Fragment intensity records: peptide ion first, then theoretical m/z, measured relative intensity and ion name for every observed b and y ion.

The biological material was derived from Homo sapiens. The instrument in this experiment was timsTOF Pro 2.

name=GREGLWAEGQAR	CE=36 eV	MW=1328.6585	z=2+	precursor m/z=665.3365
m/z 343.172 (0.355) <b3>
m/z 400.194 (0.568) <b4>
m/z 431.236 (0.490) <y4>
m/z 560.279 (0.574) <y5>
m/z 631.316 (0.277) <y6>
m/z 699.357 (0.387) <b6>
m/z 817.395 (0.329) <y7>
m/z 899.437 (0.258) <b8>
m/z 930.479 (0.303) <y8>
m/z 956.458 (1.000) <b9>
m/z 987.501 (0.361) <y9>
m/z 1084.517 (0.155) <b10>
m/z 1116.543 (0.316) <y10>
m/z 1155.554 (0.426) <b11>
$$$$

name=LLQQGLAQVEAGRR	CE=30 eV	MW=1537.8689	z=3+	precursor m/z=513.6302
m/z 227.175 (0.212) <b2>
m/z 408.228 (0.332) <y7++>
m/z 443.746 (0.344) <y8++>
m/z 459.279 (0.266) <y4>
m/z 500.288 (0.149) <y9++>
m/z 528.799 (0.244) <y10++>
m/z 588.321 (0.143) <y5>
m/z 592.828 (0.576) <y11++>
m/z 656.858 (1.000) <y12++>
m/z 687.390 (0.158) <y6>
m/z 713.400 (0.255) <y13++>
m/z 815.448 (0.272) <y7>
m/z 886.485 (0.075) <y8>
m/z 1056.591 (0.083) <y10>
$$$$

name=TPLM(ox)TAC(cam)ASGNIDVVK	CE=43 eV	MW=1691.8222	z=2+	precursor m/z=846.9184
m/z 312.192 (0.599) <b3>
m/z 460.277 (0.708) <y4>
m/z 560.275 (1.000) <b5>
m/z 573.361 (0.173) <y5>
m/z 831.457 (0.858) <y8>
m/z 949.412 (0.260) <b9>
m/z 1120.476 (0.693) <b11>
m/z 1233.560 (0.315) <b12>
m/z 1546.724 (0.346) <b15>
$$$$

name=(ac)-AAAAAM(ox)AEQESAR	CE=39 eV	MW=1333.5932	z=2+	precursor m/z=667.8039
m/z 256.129 (0.503) <b3>
m/z 590.289 (0.642) <y5>
m/z 719.332 (1.000) <y6>
m/z 790.369 (0.572) <y7>
m/z 937.404 (0.062) <y8>
m/z 1008.441 (0.207) <y9>
m/z 1079.479 (0.379) <y10>
$$$$

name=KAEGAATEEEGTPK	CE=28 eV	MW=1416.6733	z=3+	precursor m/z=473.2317
m/z 244.166 (0.415) <y2>
m/z 345.213 (1.000) <y3>
m/z 386.203 (0.517) <b4>
m/z 402.235 (0.456) <y4>
m/z 457.241 (0.626) <b5>
m/z 528.278 (0.435) <b6>
m/z 531.277 (0.640) <y5>
m/z 629.325 (0.544) <b7>
m/z 660.320 (0.599) <y6>
m/z 758.368 (0.456) <b8>
m/z 789.362 (0.558) <y7>
m/z 887.411 (0.469) <b9>
m/z 890.410 (0.292) <y8>
m/z 1073.475 (0.415) <b11>
$$$$

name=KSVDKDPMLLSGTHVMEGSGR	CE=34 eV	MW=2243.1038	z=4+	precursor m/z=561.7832
m/z 315.203 (0.299) <b3>
m/z 376.194 (0.441) <y4>
m/z 487.230 (0.748) <y9++>
m/z 505.237 (0.653) <y5>
m/z 558.325 (0.354) <b5>
m/z 559.256 (0.543) <y11++>
m/z 615.798 (1.000) <y12++>
m/z 636.277 (0.740) <y6>
m/z 636.337 (0.779) <b12++>
m/z 672.340 (0.669) <y13++>
m/z 673.352 (0.512) <b6>
m/z 735.345 (0.527) <y7>
m/z 786.387 (0.716) <y15++>
m/z 872.404 (0.638) <y8>
m/z 907.948 (0.575) <y17++>
m/z 973.452 (0.551) <y9>
m/z 1014.529 (0.551) <b9>
m/z 1030.474 (0.150) <y10>
m/z 1117.505 (0.417) <y11>
m/z 1127.613 (0.071) <b10>
$$$$

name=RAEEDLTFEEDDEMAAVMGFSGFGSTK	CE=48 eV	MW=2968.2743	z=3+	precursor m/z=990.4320
m/z 596.304 (0.451) <y6>
m/z 601.258 (0.591) <b5>
m/z 683.336 (0.401) <y7>
m/z 714.342 (0.549) <b6>
m/z 790.323 (0.549) <b13++>
m/z 815.389 (0.761) <b7>
m/z 887.426 (1.000) <y9>
m/z 926.881 (0.430) <b16++>
m/z 962.458 (0.289) <b8>
m/z 1018.466 (0.310) <y10>
m/z 1091.500 (0.430) <b9>
m/z 1117.535 (0.451) <y11>
m/z 1188.572 (0.303) <y12>
m/z 1220.543 (0.486) <b10>
m/z 1259.609 (0.416) <y13>
m/z 1390.649 (0.648) <y14>
m/z 1450.597 (0.127) <b12>
$$$$

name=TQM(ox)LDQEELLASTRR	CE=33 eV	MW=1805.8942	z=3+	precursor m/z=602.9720
m/z 230.114 (0.373) <b2>
m/z 377.149 (0.387) <b3>
m/z 408.756 (0.580) <y7++>
m/z 473.277 (0.613) <y8++>
m/z 490.233 (0.380) <b4>
m/z 590.337 (0.360) <y5>
m/z 601.828 (0.567) <y10++>
m/z 659.341 (0.640) <y11++>
m/z 703.421 (0.520) <y6>
m/z 715.884 (0.793) <y12++>
m/z 789.401 (1.000) <y13++>
m/z 816.505 (0.300) <y7>
m/z 853.431 (0.760) <y14++>
m/z 862.361 (0.380) <b7>
m/z 991.404 (0.393) <b8>
m/z 1074.590 (0.420) <y9>
$$$$

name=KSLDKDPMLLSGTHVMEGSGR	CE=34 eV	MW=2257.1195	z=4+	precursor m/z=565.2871
m/z 376.194 (0.309) <y4>
m/z 436.706 (0.503) <y8++>
m/z 444.245 (0.206) <b4>
m/z 505.237 (0.571) <y5>
m/z 514.776 (0.577) <b9++>
m/z 515.740 (0.354) <y10++>
m/z 559.256 (0.491) <y11++>
m/z 572.340 (0.383) <b5>
m/z 615.798 (0.389) <y12++>
m/z 636.277 (0.469) <y6>
m/z 672.340 (1.000) <y13++>
m/z 687.367 (0.326) <b6>
m/z 735.345 (0.229) <y7>
m/z 737.861 (0.057) <y14++>
m/z 786.387 (0.337) <y15++>
m/z 872.404 (0.531) <y8>
m/z 915.460 (0.297) <b8>
m/z 973.452 (0.434) <y9>
m/z 1028.544 (0.274) <b9>
m/z 1030.474 (0.292) <y10>
m/z 1117.505 (0.314) <y11>
m/z 1523.789 (0.051) <b14>
$$$$

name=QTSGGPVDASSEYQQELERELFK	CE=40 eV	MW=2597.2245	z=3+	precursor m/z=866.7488
m/z 230.114 (0.545) <b2>
m/z 294.181 (0.876) <y2>
m/z 431.188 (0.570) <b5>
m/z 532.293 (0.694) <y8++>
m/z 627.310 (0.215) <b7>
m/z 692.409 (0.620) <y5>
m/z 742.337 (0.455) <b8>
m/z 806.404 (0.611) <y12++>
m/z 813.374 (0.785) <b9>
m/z 849.920 (0.554) <y13++>
m/z 893.436 (0.397) <y14++>
m/z 928.955 (0.388) <y15++>
m/z 934.536 (0.810) <y7>
m/z 986.468 (1.000) <y16++>
m/z 987.438 (0.264) <b11>
m/z 1036.003 (0.661) <y17++>
m/z 1063.578 (0.562) <y8>
m/z 1084.529 (0.777) <y18++>
m/z 1113.040 (0.397) <y19++>
m/z 1116.480 (0.504) <b12>
m/z 1141.550 (0.488) <y20++>
m/z 1185.066 (0.917) <y21++>
m/z 1191.637 (0.463) <y9>
m/z 1226.567 (0.645) <b22++>
m/z 1235.590 (0.545) <y22++>
$$$$